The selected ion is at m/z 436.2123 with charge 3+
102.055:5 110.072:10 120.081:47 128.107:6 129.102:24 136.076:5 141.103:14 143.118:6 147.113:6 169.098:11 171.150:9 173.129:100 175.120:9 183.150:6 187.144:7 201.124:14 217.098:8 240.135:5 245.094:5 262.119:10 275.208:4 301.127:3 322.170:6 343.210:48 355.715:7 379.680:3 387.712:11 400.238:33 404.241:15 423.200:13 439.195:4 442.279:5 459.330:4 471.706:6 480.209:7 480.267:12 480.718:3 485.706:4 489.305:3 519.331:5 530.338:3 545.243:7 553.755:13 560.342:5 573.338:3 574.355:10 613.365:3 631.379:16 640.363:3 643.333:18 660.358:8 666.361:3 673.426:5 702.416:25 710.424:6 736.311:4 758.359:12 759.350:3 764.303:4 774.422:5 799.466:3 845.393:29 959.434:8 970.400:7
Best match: SIFNSDYHPAR [99%]
Elemental formula: C58H83N17O18; Calculated mass: 1305.6102 Da; Share of listed intensity explained: 56%; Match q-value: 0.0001; Protein's organism: Methanococcus maripaludis; Measured neutral mass: 1305.615 Da
Peak annotations:
m/z 173.129: a2
m/z 343.210: y3
m/z 120.081: F immonium
m/z 845.393: y7
m/z 643.333: y5
m/z 141.103: internal-PA-CO
m/z 201.124: b2
m/z 553.755: y9++
m/z 423.200: y7++
m/z 758.359: y6
m/z 480.267: y4
m/z 169.098: internal-PA
m/z 262.119: internal-FN
m/z 110.072: H immonium
m/z 175.120: y1
m/z 959.434: y8
m/z 545.243: y9-NH3++
m/z 471.706: y8-NH3++
m/z 322.170: y5++
m/z 136.076: Y immonium
m/z 379.680: y6++

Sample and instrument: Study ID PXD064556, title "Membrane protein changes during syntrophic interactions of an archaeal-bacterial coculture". Species listed for the study: Nitratidesulfovibrio vulgaris str. Hildenborough and Methanococcus maripaludis S2. The sample: treatment: monoculture; material: whole cells; medium: CCMA medium, anaerobic, 37 °C; time: stationary phase. Protease: trypsin. Instrument = Orbitrap Exploris 480; fragmentation = HCD.